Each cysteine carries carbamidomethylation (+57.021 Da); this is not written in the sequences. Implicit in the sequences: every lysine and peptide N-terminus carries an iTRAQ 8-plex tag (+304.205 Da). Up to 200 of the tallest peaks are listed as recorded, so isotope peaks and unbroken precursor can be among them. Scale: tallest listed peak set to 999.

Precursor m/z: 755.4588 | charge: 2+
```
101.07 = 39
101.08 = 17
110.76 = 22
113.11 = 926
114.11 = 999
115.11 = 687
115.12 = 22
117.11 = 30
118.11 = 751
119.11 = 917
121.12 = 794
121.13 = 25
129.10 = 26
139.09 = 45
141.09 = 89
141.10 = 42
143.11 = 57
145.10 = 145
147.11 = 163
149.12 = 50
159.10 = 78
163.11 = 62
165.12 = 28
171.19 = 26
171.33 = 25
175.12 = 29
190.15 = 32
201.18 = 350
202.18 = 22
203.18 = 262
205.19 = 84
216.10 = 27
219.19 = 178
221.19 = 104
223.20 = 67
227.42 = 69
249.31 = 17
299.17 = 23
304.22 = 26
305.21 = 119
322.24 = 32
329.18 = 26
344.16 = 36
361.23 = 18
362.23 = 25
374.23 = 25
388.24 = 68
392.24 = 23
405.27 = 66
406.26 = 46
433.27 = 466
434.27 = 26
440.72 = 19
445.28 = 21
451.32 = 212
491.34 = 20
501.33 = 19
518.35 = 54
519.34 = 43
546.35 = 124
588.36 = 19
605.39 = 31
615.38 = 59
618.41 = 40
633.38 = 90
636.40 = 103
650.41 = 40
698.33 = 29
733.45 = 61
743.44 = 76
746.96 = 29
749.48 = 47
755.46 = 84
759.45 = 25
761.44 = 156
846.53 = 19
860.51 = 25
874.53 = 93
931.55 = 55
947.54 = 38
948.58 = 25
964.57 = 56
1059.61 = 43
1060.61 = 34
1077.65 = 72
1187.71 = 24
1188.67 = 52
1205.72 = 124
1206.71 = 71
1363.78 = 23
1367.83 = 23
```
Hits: {"QLSQLGQK": 0.99}
Intensity explained: 69%
Species: Capra hircus
Identified fragments:
immonium Q: 101.07
tag reporter: 113.11
tag reporter: 114.11
tag reporter: 115.11
tag reporter: 115.12
tag reporter: 117.11
tag reporter: 118.11
tag reporter: 119.11
tag reporter: 121.12
int QLG: 299.17
a_1: 405.27
b_1: 433.27
y_1: 451.32
a_2: 518.35
b_2: 546.35
a_3: 605.39
b_3-H2O: 615.38
b_3: 633.38
y_3: 636.40
a_4: 733.45
b_4-H2O: 743.44
precursor-NH3 2+: 746.96
y_4: 749.48
precursor 2+: 755.46
b_4: 761.44
a_5: 846.53
y_5-NH3: 860.51
b_5: 874.53
b_6: 931.55
y_6-NH3: 947.54
y_6: 964.57
b_7: 1059.61
b_7 isotope: 1060.61
y_7: 1077.65

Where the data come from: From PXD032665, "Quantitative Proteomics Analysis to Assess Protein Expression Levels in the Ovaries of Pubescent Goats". Source species: Capra hircus. Recorded for this sample: strain: Anhui white goat; material: ovary; itraq mix: prepubertal and pubertal ovaries. Digestion was done with trypsin. The measurements were made on Q Exactive HF.